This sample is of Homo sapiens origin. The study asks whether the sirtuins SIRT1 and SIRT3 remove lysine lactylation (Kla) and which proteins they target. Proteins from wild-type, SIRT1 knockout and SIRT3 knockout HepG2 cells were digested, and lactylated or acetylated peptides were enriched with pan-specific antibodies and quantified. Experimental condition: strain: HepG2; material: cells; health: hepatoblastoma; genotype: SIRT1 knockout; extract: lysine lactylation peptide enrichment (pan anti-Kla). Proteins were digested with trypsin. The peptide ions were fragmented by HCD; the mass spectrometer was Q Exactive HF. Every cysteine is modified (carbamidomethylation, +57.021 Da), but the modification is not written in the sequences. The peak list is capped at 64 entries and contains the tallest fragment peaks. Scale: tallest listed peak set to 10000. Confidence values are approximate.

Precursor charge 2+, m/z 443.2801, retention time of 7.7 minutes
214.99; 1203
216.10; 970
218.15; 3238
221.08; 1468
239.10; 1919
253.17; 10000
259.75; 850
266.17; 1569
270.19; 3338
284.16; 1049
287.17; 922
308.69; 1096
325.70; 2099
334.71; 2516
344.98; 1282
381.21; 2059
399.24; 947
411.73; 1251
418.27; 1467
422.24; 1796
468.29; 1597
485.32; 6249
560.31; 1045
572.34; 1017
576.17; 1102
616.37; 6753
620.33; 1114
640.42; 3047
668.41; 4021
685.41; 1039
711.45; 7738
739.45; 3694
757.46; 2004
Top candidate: LRPTK[+72.0211]AK
Probability correct: 90%
PTMs: lactylation on K5; Elemental formula: C39H72N12O11; Calculated mass: 884.5444 Da; Mass error: +1.5 ppm; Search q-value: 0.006; Protein's organism: Homo sapiens; Observed mass: 884.546 Da; Order not shown by the fragments: L1-R2, P3-T4
Fragment assignments: 218.15 [y2] | 253.17 [b2-NH3] | 270.19 [b2] | 308.69 [y5++] | 325.70 [b5-H2O++] | 334.71 [b5++] | 418.27 [y3] | 468.29 [b4] | 616.37 [y5] | 640.42 [a5] | 668.41 [b5] | 711.45 [a6] | 739.45 [b6]